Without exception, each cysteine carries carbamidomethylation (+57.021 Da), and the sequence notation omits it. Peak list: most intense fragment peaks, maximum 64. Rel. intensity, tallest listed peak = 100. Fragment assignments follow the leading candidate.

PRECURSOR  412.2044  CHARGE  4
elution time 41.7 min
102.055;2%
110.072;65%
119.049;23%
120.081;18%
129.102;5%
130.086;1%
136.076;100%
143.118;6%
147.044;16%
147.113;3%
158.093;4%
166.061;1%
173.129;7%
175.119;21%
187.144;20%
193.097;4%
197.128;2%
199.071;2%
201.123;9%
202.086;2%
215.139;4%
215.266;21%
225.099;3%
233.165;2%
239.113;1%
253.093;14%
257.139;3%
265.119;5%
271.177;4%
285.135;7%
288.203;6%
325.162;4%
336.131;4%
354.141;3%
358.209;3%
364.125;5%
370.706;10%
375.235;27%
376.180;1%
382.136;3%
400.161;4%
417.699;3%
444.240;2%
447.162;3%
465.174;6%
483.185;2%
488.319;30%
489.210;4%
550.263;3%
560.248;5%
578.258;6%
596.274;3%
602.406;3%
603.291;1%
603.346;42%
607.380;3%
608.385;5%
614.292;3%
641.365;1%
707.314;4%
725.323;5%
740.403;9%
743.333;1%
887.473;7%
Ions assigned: y1 +R (175.119), y2 +L (288.203), y3 +S (375.235), y4 +I (488.319), y5 +D (603.346), y6 +H (740.403), y6²⁺ (370.706), y7 +F (887.473), y7²⁺ (444.240), y1-NH3 (158.093), y2-NH3 (271.177), y3-NH3 (358.209), a2 (265.119), internal IS-CO (173.129), internal TI-CO (187.144), internal TI-H2O (197.128), internal IS (201.123), internal TI (215.139), internal DH-CO (225.099), internal HT (239.113), internal DH (253.093), internal FH-CO (257.139), internal FH (285.135), internal DHT-H2O (336.131), internal DHT (354.141), internal EDH-H2O (364.125), internal EDH (382.136), internal FHD (400.161), internal EDHT (483.185), imm(E) (102.055), imm(H) (110.072), imm(F) (120.081), imm(Y) (136.076)
Likeliest peptide: YEDHTIFHDISLR
How sure: confident, 99%
Could also be: -
Chemical formula: C74H108N20O23 | Calculated monoisotopic mass: 1644.7896 Da | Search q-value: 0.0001 | Taxon: Homo sapiens

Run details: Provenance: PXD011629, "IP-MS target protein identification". Antibody cross-linked to CNBr-activated Sepharose 4B, pull-down from membrane or nuclear extracts; target band excised from Coomassie-stained SDS-PAGE, in-gel digested; LC-MS/MS on Q Exactive or LTQ Orbitrap Velos. Conditions of this sample: material: SDS-PAGE gel band of immunoprecipitate; treatment: immunoprecipitation with monoclonal antibody; extract: antibody pull-down, in-gel digest. Peptides were generated by digestion with trypsin. Acquired with HCD fragmentation.